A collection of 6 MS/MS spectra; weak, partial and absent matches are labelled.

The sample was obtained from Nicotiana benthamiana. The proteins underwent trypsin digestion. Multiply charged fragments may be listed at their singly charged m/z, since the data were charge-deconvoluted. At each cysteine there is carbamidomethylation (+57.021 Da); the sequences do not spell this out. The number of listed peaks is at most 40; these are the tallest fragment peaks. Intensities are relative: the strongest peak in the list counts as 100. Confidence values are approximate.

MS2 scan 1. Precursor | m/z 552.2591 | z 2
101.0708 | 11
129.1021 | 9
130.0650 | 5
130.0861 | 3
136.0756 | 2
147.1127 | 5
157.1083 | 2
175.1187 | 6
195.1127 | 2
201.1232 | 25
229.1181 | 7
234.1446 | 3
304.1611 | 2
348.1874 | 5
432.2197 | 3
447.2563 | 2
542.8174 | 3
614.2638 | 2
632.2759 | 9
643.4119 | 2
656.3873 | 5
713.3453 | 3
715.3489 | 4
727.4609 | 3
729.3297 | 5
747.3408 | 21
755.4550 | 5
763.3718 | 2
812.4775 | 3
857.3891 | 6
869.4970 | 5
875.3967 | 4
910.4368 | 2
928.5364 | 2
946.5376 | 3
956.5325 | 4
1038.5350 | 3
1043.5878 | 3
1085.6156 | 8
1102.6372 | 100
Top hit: no reliable match
Measured neutral mass: 1102.504 Da

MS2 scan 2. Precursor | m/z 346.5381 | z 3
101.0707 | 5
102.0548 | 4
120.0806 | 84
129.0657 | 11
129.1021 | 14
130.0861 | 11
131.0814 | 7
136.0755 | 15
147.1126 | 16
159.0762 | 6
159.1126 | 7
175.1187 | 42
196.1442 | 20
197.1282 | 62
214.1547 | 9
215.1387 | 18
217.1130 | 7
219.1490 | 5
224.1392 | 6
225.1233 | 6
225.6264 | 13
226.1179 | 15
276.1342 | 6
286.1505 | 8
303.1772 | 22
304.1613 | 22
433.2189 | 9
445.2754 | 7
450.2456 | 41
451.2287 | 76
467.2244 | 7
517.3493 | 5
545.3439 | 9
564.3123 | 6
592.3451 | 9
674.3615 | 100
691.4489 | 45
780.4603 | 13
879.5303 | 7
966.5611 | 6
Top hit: no reliable match
Measured neutral mass: 1036.592 Da

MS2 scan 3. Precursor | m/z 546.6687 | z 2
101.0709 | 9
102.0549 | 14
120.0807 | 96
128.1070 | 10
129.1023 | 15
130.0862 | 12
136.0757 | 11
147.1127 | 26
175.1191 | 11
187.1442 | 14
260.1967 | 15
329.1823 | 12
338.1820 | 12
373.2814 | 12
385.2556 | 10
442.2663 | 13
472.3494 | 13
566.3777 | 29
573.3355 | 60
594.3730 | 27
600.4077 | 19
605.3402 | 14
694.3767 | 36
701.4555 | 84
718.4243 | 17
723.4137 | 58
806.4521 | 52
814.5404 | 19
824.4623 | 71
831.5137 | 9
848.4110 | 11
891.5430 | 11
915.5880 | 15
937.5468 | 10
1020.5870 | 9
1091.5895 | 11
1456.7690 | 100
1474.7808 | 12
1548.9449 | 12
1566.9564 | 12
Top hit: no confident match
Measured neutral mass: 1091.323 Da

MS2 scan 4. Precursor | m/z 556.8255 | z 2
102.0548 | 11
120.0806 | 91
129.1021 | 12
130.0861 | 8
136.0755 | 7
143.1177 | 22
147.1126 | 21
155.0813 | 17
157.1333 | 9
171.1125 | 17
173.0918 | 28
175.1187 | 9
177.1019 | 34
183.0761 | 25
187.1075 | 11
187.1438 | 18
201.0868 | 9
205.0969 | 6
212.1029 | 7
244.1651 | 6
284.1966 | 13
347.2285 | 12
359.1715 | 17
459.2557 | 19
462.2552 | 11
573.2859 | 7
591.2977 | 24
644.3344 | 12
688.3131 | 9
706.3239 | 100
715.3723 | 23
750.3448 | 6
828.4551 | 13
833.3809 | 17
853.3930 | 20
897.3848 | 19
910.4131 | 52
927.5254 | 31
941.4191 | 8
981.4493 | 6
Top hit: unassigned
Measured neutral mass: 1111.636 Da

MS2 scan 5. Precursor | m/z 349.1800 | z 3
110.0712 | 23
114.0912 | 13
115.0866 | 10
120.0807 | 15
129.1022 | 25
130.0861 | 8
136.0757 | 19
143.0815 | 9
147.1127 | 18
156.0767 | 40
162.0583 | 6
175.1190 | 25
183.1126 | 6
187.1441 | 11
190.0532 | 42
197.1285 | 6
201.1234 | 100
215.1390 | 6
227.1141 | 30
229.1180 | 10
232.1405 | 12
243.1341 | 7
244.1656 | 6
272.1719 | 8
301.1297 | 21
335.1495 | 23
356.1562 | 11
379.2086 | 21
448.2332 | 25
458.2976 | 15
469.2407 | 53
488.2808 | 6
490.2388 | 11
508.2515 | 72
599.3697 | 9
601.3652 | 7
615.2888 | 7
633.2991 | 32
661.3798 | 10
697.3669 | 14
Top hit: YHPTVICR (prob. 0.55); or another sequence or form (prob. 0.45)
Measured neutral mass: 1044.518 Da
What each peak is: {"110.0712": "imm(H)", "136.0757": "imm(Y)", "175.1190": "y1", "301.1297": "b2", "335.1495": "y2", "448.2332": "y3"}

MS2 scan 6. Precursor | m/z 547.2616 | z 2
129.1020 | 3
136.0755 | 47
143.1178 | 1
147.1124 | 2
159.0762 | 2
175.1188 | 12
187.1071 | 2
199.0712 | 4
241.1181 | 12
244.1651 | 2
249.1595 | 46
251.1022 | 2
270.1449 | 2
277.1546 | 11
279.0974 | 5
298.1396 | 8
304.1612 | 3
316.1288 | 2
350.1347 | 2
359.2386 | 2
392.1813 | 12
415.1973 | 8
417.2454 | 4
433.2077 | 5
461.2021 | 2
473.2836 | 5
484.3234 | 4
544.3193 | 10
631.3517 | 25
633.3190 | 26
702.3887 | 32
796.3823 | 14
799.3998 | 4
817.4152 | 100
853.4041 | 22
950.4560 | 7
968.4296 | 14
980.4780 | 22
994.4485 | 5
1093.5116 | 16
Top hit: no reliable match
Measured neutral mass: 1092.509 Da